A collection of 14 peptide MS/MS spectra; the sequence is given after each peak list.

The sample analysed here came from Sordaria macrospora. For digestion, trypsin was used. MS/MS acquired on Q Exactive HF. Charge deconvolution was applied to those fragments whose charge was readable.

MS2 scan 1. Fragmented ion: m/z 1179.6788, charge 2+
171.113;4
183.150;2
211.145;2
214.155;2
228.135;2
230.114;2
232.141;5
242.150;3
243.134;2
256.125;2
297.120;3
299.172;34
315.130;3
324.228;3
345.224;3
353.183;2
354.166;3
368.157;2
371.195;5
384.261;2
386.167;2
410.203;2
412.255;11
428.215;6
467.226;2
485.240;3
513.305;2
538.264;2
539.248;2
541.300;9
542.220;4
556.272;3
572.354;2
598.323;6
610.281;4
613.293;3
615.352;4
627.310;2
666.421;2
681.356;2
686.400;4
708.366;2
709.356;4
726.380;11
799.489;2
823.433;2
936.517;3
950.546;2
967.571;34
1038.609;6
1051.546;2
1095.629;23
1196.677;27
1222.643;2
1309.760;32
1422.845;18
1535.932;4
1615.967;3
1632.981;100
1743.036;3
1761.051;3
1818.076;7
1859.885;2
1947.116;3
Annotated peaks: 232.141 -> y2, 345.224 -> y3, 572.354 -> y5, 686.400 -> y6, 967.571 -> y9, 1038.609 -> y10, 1095.629 -> y11, 1196.677 -> y12, 1309.760 -> y13, 1422.845 -> y14, 1535.932 -> y15, 1632.981 -> y16, 1761.051 -> y17, 1818.076 -> y18, 1947.116 -> y19, 171.113 -> b2, 299.172 -> b3, 412.255 -> b4, 541.300 -> b5, 598.323 -> b6, 726.380 -> b7, 823.433 -> b8, 936.517 -> b9, 950.546 -> y9-17, 1615.967 -> y16-17, 1743.036 -> y17-18, 708.366 -> b7-18, 709.356 -> b7-17, 384.261 -> a4, 513.305 -> a5, 183.150 -> PI-28 internal, 211.145 -> PI internal, 214.155 -> QI-28 internal, 228.135 -> VQ internal, 230.114 -> TGA internal, 242.150 -> QI internal, 243.134 -> IE internal, 297.120 -> EGQ-18 internal, 315.130 -> EGQ internal, 324.228 -> PII internal, 353.183 -> QIE-18 internal, 371.195 -> QIE internal, 428.215 -> QIEG internal
Best match: AVQIEGQPIILTGAPALNNLLGR (near certain, 99%)

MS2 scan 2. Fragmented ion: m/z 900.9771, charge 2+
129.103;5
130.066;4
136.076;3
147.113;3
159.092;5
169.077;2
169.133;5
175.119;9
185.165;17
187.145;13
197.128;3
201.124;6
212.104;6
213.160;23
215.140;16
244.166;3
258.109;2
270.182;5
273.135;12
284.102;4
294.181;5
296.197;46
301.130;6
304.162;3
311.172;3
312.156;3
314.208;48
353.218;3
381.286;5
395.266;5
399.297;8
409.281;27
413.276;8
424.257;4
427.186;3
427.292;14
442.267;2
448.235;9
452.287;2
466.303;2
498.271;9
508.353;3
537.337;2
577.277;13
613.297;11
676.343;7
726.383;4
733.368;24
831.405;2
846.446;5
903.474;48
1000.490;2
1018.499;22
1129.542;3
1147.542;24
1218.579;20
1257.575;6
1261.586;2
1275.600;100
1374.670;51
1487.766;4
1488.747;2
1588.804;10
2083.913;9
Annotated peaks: 175.119 -> y1, 448.235 -> y3, 577.277 -> y4, 676.343 -> y5, 733.368 -> y6, 846.446 -> y7, 903.474 -> y8, 1018.499 -> y9, 1147.542 -> y10, 1218.579 -> y11, 1275.600 -> y12, 1374.670 -> y13, 1487.766 -> y14, 1588.804 -> y15, 213.160 -> b2, 314.208 -> b3, 427.292 -> b4, 1000.490 -> y9-18, 1129.542 -> y10-18, 296.197 -> b3-18, 409.281 -> b4-18, 508.353 -> b5-18, 185.165 -> a2, 399.297 -> a4, 187.145 -> TI-28 internal, 197.128 -> TI-18 internal, 201.124 -> VT internal, 215.140 -> TI internal, 258.109 -> GAE internal, 270.182 -> IVG internal, 413.276 -> VTIV internal
Best match: IVTIVGAEDGLGVEC(cam)LR (near certain, 99%)

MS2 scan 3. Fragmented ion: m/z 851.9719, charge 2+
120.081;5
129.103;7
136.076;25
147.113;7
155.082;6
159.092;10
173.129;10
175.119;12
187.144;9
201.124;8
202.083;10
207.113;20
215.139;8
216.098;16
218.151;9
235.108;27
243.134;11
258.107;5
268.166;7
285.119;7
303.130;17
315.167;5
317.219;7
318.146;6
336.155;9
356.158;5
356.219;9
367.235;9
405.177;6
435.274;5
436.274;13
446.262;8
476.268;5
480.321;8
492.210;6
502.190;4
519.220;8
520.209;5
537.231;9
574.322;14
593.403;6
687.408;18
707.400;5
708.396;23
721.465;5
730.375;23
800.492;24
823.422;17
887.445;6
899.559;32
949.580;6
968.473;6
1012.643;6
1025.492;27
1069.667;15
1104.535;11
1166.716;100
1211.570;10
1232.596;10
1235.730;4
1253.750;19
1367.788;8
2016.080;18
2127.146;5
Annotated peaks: 147.113 -> y1, 218.151 -> y2, 317.219 -> y3, 446.262 -> y4, 574.322 -> y5, 687.408 -> y6, 800.492 -> y7, 899.559 -> y8, 1012.643 -> y9, 1069.667 -> y10, 1166.716 -> y11, 1253.750 -> y12, 1367.788 -> y13, 235.108 -> b2, 336.155 -> b3, 537.231 -> b5, 129.103 -> y1-18, 201.124 -> y2-17, 1235.730 -> y12-18, 318.146 -> b3-18, 519.220 -> b5-18, 520.209 -> b5-17, 207.113 -> a2, 155.082 -> PG internal, 202.083 -> NS internal, 216.098 -> TN internal, 258.107 -> QE internal, 268.166 -> PGI internal, 285.119 -> TNS-18 internal, 303.130 -> TNS internal, 356.158 -> NSPG internal, 367.235 -> PGIV internal, 480.321 -> PGIVL internal, 593.403 -> PGIVLL internal, 136.076 -> imm(Y)
Best match: YATNSPGIVLLQEVAK (near certain, 99%)

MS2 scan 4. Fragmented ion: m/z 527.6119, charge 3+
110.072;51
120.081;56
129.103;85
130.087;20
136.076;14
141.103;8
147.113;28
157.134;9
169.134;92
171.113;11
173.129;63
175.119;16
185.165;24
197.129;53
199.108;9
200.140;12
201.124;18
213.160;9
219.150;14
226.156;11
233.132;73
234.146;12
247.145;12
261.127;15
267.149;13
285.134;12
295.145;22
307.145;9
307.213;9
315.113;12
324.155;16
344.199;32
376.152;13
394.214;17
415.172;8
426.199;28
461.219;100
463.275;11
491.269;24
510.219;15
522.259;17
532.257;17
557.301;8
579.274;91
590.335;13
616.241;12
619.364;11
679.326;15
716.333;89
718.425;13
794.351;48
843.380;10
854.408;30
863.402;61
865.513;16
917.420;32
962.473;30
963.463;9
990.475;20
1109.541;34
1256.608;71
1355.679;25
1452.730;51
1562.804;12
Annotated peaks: 147.113 -> y1, 234.146 -> y2, 522.259 -> y6, 579.274 -> y7, 716.333 -> y8, 863.402 -> y9, 962.473 -> y10, 1109.541 -> y11, 1256.608 -> y12, 1355.679 -> y13, 1452.730 -> y14, 226.156 -> b2, 619.364 -> b5, 718.425 -> b6, 129.103 -> y1-18, 130.087 -> y1-17, 307.213 -> b3-18, 344.199 -> PVF internal, 394.214 -> VFF internal, 491.269 -> PVFF internal, 590.335 -> PVFFV internal, 110.072 -> imm(H), 120.081 -> imm(F)
Best match: KPVFFVFHGGSGSSK (near certain, 99%)

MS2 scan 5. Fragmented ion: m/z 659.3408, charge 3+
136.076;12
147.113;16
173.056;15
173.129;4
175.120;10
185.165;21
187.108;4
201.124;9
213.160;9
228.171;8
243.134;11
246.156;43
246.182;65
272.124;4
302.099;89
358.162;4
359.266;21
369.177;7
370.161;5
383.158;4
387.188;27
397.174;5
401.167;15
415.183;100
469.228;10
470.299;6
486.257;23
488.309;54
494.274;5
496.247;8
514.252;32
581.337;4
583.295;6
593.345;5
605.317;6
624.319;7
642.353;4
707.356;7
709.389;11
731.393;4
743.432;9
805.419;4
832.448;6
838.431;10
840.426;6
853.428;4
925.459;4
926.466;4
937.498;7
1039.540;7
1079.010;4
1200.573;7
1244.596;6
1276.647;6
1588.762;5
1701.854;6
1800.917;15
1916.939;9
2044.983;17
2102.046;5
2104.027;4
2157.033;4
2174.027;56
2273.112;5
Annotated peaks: 147.113 -> y1, 709.389 -> y7, 838.431 -> y8, 937.498 -> y9, 187.108 -> b2, 583.295 -> b6, 1276.647 -> y12-18
Best match: VSPPAMVQTQVEGGSTLFK (very likely, 90%)

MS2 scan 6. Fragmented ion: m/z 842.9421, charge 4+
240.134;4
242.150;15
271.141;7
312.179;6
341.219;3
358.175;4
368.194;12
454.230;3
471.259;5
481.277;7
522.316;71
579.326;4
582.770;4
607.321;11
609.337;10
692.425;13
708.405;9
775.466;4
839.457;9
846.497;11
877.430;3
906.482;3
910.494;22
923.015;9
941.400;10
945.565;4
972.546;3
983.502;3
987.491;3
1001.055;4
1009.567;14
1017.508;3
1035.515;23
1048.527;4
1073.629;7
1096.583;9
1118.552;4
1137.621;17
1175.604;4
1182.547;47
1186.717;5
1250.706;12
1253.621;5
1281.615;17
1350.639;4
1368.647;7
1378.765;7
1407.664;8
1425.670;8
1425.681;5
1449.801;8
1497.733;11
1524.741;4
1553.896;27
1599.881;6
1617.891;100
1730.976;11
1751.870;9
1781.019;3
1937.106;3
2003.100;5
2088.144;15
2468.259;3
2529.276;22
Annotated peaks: 312.179 -> y2, 522.316 -> y4, 692.425 -> y6, 839.457 -> y7, 910.494 -> y8, 1009.567 -> y9, 1137.621 -> y10, 1250.706 -> y11, 1378.765 -> y12, 1449.801 -> y13, 1617.891 -> y15, 1730.976 -> y16, 923.015 -> y17^2, 972.546 -> y18^2, 1001.055 -> y19^2, 2088.144 -> y20, 242.150 -> b2, 341.219 -> b3, 607.321 -> b5, 1035.515 -> b9, 1182.547 -> b10, 1281.615 -> b11, 1368.647 -> b12, 1425.670 -> b13, 1524.741 -> b14, 1751.870 -> b16, 846.497 -> y8-64, 945.565 -> y9-64, 1073.629 -> y10-64, 1553.896 -> y15-64, 1781.019 -> y17-64, 1937.106 -> y19-64, 1017.508 -> b9-18, 1118.552 -> b10-64, 582.770 -> b10-18^2, 1350.639 -> b12-18, 1407.664 -> b13-18, 987.491 -> b19-17^2, 579.326 -> a5, 1253.621 -> a11, 240.134 -> PAA internal, 271.141 -> GVN internal, 358.175 -> SGVN internal, 368.194 -> PAAQ internal, 481.277 -> PAAQL internal, 609.337 -> PAAQLQ internal
Best match: LQVEHPTTEM(ox)VSGVNLPAAQLQVAM(ox)GIPLHR (near certain, 99%)

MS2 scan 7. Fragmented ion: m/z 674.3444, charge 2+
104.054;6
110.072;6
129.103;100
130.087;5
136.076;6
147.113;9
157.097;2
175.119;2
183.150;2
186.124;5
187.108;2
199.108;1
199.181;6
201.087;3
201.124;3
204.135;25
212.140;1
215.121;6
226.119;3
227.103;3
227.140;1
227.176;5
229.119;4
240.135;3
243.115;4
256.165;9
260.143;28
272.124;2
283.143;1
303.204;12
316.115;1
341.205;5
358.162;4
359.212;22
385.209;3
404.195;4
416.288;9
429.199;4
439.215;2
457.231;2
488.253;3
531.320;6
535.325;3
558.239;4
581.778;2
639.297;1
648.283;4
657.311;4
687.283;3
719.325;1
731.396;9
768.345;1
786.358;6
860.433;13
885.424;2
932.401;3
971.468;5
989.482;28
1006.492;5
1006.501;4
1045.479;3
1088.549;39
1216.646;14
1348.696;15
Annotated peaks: 147.113 -> y1, 204.135 -> y2, 303.204 -> y3, 416.288 -> y4, 531.320 -> y5, 731.396 -> y7, 860.433 -> y8, 989.482 -> y9, 1088.549 -> y10, 1216.646 -> y11, 260.143 -> b2, 359.212 -> b3, 488.253 -> b4, 932.401 -> b8, 129.103 -> y1-18, 130.087 -> y1-17, 186.124 -> y2-18, 187.108 -> y2-17, 971.468 -> y9-18, 243.115 -> b2-17, 341.205 -> b3-18, 157.097 -> VG internal, 201.087 -> EA internal, 201.124 -> VE-28 internal, 229.119 -> VE internal, 316.115 -> AED internal, 358.162 -> VEE internal, 385.209 -> DLVG internal, 429.199 -> VEEA internal, 457.231 -> EDLV internal, 104.054 -> imm(M)
Best match: MKVEEAEDLVGK (near certain, 99%)

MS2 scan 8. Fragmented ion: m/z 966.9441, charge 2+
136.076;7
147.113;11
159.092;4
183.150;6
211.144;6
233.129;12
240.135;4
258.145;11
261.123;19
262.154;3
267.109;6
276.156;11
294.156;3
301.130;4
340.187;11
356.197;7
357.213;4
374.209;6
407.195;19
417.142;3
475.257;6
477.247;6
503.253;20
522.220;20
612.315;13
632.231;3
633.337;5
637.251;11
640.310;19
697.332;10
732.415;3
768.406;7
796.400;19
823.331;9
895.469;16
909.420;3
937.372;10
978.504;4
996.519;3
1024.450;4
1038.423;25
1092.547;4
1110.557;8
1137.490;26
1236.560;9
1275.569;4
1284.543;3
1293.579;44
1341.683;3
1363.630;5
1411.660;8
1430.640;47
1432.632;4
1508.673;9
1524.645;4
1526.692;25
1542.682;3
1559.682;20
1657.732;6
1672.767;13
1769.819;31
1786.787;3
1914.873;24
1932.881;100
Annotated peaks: 147.113 -> y1, 276.156 -> y2, 407.195 -> y3, 522.220 -> y4, 637.251 -> y5, 823.331 -> y6, 937.372 -> y7, 1038.423 -> y8, 1137.490 -> y9, 1236.560 -> y10, 1293.579 -> y11, 1430.640 -> y12, 1559.682 -> y13, 1672.767 -> y14, 1769.819 -> y15, 261.123 -> b2, 374.209 -> b3, 503.253 -> b4, 640.310 -> b5, 697.332 -> b6, 796.400 -> b7, 895.469 -> b8, 996.519 -> b9, 1110.557 -> b10, 1411.660 -> b12, 1526.692 -> b13, 1657.732 -> b14, 1786.787 -> b15, 258.145 -> y2-18, 1275.569 -> y11-18, 356.197 -> b3-18, 978.504 -> b9-18, 1092.547 -> b10-18, 1508.673 -> b13-18, 233.129 -> a2, 475.257 -> a4, 612.315 -> a5, 768.406 -> a7, 1932.881 -> parent, 183.150 -> PI-28 internal, 211.144 -> PI internal, 267.109 -> EH internal, 294.156 -> HGV internal, 301.130 -> NW internal, 340.187 -> PIE internal, 357.213 -> GVVT internal, 417.142 -> WDD internal, 477.247 -> PIEH internal, 633.337 -> PIEHGV internal, 136.076 -> imm(Y), 159.092 -> imm(W)
Best match: YPIEHGVVTNWDDMEK (near certain, 99%)

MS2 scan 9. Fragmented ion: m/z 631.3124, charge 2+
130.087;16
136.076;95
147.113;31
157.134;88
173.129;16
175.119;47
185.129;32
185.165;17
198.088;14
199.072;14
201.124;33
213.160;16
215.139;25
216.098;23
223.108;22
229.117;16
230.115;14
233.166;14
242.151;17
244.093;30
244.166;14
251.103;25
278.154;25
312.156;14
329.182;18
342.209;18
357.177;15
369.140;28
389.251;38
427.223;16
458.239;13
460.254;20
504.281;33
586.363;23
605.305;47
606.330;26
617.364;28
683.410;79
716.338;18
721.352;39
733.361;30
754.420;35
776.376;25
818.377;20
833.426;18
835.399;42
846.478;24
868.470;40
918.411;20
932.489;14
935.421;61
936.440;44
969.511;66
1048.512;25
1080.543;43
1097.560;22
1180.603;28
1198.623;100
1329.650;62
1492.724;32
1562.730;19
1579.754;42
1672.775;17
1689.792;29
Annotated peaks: 147.113 -> y1, 278.154 -> y2, 606.330 -> y6, 721.352 -> y7, 835.399 -> y8, 936.440 -> y9, 427.223 -> b4, 130.087 -> y1-17, 818.377 -> y8-17
Best match: (pyro)-QTITNDGATVMK (very likely, 90%)

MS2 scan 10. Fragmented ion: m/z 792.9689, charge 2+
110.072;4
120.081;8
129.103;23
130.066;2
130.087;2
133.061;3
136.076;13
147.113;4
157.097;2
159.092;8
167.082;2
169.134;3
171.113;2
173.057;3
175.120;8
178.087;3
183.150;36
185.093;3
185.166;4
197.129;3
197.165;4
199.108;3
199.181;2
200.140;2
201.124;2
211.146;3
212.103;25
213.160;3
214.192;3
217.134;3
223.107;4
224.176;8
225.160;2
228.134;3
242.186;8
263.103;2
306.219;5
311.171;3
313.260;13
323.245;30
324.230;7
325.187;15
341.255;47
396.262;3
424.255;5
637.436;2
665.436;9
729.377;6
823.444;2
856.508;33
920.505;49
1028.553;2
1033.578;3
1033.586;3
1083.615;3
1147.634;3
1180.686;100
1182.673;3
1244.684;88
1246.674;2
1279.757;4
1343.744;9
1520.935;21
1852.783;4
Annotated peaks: 175.120 -> y1, 823.444 -> y6, 920.505 -> y7, 1033.586 -> y8, 1147.634 -> y9, 1244.684 -> y10, 1343.744 -> y11, 242.186 -> b2, 341.255 -> b3, 665.436 -> b6, 856.508 -> y7-64, 1180.686 -> y10-64, 1279.757 -> y11-64, 224.176 -> b2-18, 225.160 -> b2-17, 323.245 -> b3-18, 324.230 -> b3-17, 214.192 -> a2, 313.260 -> a3, 637.436 -> a6, 169.134 -> VP-28 internal, 183.150 -> IP-28 internal, 185.166 -> LV-28 internal, 197.129 -> VP internal, 200.140 -> NI-28 internal, 211.146 -> IP internal, 212.103 -> PN internal, 213.160 -> LV internal, 228.134 -> NI internal, 311.171 -> VPN internal, 325.187 -> PNI internal, 424.255 -> LVPN internal, 120.081 -> imm(F)
Best match: KLVPNIPFQM(ox)LLR (near certain, 99%)

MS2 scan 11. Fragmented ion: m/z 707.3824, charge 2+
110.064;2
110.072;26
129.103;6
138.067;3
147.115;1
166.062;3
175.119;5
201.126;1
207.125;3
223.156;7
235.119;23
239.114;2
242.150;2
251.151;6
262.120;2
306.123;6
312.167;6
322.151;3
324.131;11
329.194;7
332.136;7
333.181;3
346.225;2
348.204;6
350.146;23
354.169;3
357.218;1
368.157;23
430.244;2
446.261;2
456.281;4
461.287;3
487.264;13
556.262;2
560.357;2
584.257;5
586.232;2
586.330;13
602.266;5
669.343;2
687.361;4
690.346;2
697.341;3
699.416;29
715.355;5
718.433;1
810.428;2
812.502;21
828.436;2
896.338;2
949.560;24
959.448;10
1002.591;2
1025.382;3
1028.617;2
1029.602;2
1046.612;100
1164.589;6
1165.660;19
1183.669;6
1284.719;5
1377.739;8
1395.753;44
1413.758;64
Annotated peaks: 175.119 -> y1, 329.194 -> y3, 430.244 -> y4, 487.264 -> y5, 586.330 -> y6, 699.416 -> y7, 812.502 -> y8, 949.560 -> y9, 1046.612 -> y10, 1183.669 -> y11, 1284.719 -> y12, 368.157 -> b3, 602.266 -> b5, 715.355 -> b6, 828.436 -> b7, 312.167 -> y3-17, 1165.660 -> y11-18, 350.146 -> b3-18, 584.257 -> b5-18, 697.341 -> b6-18, 810.428 -> b7-18, 687.361 -> a6, 1413.758 -> parent, 207.125 -> HP-28 internal, 223.156 -> HI-28 internal, 235.119 -> HP internal, 239.114 -> TH internal, 251.151 -> HI internal, 348.204 -> PHI internal, 461.287 -> PHII internal, 560.357 -> PHIIV internal, 110.072 -> imm(H)
Best match: ETHPHIIVGTPGR (near certain, 99%)

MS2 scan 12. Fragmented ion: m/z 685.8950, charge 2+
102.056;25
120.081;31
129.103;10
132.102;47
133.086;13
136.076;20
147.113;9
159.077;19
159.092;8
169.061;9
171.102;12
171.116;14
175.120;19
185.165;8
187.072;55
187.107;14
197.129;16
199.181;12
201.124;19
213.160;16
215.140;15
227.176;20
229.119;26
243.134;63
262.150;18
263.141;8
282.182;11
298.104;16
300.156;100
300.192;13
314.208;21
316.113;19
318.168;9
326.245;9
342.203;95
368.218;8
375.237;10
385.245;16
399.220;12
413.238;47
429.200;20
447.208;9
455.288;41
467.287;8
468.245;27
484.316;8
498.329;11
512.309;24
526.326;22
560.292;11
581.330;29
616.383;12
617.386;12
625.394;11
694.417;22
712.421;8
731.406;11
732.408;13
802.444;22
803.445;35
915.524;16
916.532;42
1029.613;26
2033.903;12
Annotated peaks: 132.102 -> y1, 318.168 -> y3, 447.208 -> y4, 560.292 -> y5, 171.116 -> b2, 300.156 -> b3, 413.238 -> b4, 526.326 -> b5, 625.394 -> b6, 712.421 -> b7, 243.134 -> y2-18, 429.200 -> y4-18, 694.417 -> b7-18, 385.245 -> a4, 498.329 -> a5, 282.182 -> LVS-18 internal, 298.104 -> EGE-18 internal, 300.192 -> LVS internal, 316.113 -> EGE internal, 326.245 -> ILV internal, 342.203 -> VLE internal, 455.288 -> EILV internal, 102.056 -> imm(E)
Best match: LGEILVSVLEGEI (near certain, 99%)

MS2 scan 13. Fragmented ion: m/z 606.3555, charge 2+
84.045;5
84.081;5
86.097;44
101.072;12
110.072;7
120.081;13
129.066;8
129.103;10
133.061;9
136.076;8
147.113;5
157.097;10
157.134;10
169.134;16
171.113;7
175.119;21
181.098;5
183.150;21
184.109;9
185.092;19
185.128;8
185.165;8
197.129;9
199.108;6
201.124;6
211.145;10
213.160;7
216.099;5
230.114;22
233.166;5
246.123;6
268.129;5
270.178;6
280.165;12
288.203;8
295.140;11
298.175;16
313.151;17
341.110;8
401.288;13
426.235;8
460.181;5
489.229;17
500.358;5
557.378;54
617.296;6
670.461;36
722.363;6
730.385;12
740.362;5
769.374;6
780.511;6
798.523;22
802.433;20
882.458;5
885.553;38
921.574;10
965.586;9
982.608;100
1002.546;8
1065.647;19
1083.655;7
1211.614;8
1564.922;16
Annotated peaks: 175.119 -> y1, 288.203 -> y2, 401.288 -> y3, 500.358 -> y4, 557.378 -> y5, 670.461 -> y6, 798.523 -> y7, 885.553 -> y8, 982.608 -> y9, 1083.655 -> y10, 129.066 -> b2, 230.114 -> b3, 965.586 -> y9-17, 1065.647 -> y10-18, 101.072 -> a2, 129.103 -> GV-28 internal, 157.097 -> GV internal, 171.113 -> IG internal, 181.098 -> TP-18 internal, 185.092 -> PS internal, 185.165 -> VI-28 internal, 199.108 -> TP internal, 213.160 -> VI internal, 216.099 -> SQ internal, 295.140 -> PSQ-18 internal, 313.151 -> PSQ internal, 426.235 -> PSQI internal, 84.045 -> imm(Q-17), 86.097 -> imm(L/I)
Best match: GATPSQIGVILR (very likely, 90%)

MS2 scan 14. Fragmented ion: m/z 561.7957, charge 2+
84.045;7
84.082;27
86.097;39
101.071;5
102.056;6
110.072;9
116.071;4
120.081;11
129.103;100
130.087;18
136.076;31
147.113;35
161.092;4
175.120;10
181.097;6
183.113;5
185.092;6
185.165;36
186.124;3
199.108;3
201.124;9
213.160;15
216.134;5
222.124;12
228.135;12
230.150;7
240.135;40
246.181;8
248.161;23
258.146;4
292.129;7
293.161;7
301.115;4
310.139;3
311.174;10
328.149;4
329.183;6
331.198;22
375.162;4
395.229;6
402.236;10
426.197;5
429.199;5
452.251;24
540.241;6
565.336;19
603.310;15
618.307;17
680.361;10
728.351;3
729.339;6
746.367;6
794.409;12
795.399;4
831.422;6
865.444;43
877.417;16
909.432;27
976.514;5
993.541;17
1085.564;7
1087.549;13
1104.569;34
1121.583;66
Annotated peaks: 147.113 -> y1, 248.161 -> y2, 395.229 -> y3, 452.251 -> y4, 565.336 -> y5, 680.361 -> y6, 794.409 -> y7, 865.444 -> y8, 993.541 -> y9, 258.146 -> b2, 329.183 -> b3, 728.351 -> b7, 129.103 -> y1-18, 130.087 -> y1-17, 976.514 -> y9-17, 240.135 -> b2-18, 311.174 -> b3-18, 426.197 -> b4-17, 540.241 -> b5-18, 102.056 -> a1, 230.150 -> a2, 301.115 -> AND internal, 84.045 -> imm(E-18), 84.082 -> imm(K-17), 86.097 -> imm(L/I), 120.081 -> imm(F)
Best match: EKANDIGFTK (near certain, 99%)